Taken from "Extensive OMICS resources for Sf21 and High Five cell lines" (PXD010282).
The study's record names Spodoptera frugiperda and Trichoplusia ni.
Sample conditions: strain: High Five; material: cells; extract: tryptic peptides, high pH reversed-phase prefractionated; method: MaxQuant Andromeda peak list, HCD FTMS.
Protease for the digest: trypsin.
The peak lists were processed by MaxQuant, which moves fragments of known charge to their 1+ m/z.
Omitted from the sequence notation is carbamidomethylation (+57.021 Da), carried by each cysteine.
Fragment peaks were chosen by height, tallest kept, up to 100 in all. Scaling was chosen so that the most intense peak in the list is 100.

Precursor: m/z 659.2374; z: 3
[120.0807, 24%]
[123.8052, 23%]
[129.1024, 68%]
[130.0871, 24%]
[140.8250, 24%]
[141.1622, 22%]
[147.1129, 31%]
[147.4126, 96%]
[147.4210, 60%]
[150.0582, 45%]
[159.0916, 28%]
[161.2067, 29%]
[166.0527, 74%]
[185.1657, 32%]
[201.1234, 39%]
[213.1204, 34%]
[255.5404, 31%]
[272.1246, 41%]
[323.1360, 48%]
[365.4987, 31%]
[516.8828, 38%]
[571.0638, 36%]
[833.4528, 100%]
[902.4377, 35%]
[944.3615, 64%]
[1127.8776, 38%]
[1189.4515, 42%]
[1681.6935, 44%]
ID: EPNPMGGM(ox)GGMGGMGGM(ox)GGMM 10%; alternatively EPNPMGGM(ox)GGMGGM(ox)GGMGGMM 10%; alternatively EPNPM(ox)GGMGGMGGMGGM(ox)GGMM 10%; alternatively EPNPMGGM(ox)GGMGGMGGMGGM(ox)M 5%
The fragments leave the site open.
Fragment ions (best match): 150.0582 -> y1, 323.1360 -> b3-H2O, 944.3615 -> b10, 1189.4515 -> b13